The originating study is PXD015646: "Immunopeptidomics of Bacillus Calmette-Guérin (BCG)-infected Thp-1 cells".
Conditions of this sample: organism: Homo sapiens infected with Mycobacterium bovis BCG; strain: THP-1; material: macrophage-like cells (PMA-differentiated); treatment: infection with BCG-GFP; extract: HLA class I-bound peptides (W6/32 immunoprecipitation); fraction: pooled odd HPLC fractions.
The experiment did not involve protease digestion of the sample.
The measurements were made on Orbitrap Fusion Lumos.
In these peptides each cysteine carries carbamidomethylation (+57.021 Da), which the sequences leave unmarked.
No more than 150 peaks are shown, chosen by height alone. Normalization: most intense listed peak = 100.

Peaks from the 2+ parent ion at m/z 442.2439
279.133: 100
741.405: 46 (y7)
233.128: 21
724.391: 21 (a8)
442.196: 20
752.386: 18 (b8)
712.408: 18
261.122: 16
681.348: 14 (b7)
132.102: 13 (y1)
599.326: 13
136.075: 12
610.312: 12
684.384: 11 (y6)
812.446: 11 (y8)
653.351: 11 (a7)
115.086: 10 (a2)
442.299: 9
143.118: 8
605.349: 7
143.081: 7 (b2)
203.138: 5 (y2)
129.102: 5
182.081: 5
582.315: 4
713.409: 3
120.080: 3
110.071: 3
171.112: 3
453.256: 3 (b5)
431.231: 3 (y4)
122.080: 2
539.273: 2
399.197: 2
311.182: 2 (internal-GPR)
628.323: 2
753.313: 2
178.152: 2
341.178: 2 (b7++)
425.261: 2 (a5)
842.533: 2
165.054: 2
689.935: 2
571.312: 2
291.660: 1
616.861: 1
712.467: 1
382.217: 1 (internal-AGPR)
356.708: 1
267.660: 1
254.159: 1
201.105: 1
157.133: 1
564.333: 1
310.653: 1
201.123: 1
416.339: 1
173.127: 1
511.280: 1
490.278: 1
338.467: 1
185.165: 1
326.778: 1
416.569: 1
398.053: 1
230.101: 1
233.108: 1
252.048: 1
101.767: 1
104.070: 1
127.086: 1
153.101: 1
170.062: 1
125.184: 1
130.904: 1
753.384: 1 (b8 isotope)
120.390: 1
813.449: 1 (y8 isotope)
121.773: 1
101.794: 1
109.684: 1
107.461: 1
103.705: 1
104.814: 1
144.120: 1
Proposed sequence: AAGPRPMAL
Conf.: 0.99
Mods: none
Backbone bonds with an ion: 6 of 8
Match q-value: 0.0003